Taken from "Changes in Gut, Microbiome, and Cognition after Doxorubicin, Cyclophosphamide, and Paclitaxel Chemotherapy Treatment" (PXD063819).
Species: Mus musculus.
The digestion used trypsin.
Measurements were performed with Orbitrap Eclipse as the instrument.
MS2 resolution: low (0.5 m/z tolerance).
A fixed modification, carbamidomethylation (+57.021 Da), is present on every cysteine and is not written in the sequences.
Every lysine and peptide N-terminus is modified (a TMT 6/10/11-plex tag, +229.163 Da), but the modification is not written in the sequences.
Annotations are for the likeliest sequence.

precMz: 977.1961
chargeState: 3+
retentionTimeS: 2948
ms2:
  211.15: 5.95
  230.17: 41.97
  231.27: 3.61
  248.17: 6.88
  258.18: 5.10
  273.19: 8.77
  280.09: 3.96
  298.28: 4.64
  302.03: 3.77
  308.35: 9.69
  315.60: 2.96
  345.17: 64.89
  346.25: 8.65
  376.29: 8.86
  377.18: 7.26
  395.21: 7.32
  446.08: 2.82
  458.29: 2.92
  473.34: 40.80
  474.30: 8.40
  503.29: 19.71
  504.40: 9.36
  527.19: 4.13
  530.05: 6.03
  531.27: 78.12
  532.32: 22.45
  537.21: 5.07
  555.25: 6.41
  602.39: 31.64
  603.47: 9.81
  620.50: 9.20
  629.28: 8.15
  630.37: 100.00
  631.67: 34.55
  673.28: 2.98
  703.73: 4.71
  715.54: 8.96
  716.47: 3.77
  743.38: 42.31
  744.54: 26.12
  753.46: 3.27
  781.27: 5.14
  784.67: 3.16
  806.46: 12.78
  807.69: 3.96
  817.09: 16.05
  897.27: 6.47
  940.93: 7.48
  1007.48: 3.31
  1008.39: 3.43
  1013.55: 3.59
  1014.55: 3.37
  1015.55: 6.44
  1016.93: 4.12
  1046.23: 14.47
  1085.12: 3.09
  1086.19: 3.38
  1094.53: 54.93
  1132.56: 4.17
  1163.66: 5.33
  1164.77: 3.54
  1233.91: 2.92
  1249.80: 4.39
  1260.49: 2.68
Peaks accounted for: 376.29 y1; 473.34 y2; 620.50 y3; 806.46 y5; 1163.66 y6; 817.09 y10++; 1094.53 y15++; 345.17 b1; 531.27 b2; 630.37 b3; 743.38 b4; 1085.12 y15-H2O++; 753.46 b11-H2O++; 503.29 a2; 602.39 a3 or y3-H2O; 474.30 y2 isotope; 532.32 b2 isotope; 744.54 b4 isotope; 1164.77 y6 isotope
First choice: DWVIPPISCPENEKGEFPK
P(correct): 0.99
Mods: only the fixed ones
Calculated monoisotopic mass: 2928.5664 Da
Matched intensity: 64%
Backbone bonds with an ion: 10 of 18
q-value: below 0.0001
Protein's organism: Mus musculus
Neutral mass: 2928.566 Da
Residues the ladder does not order: P5-C9, P10-E13, G15-E16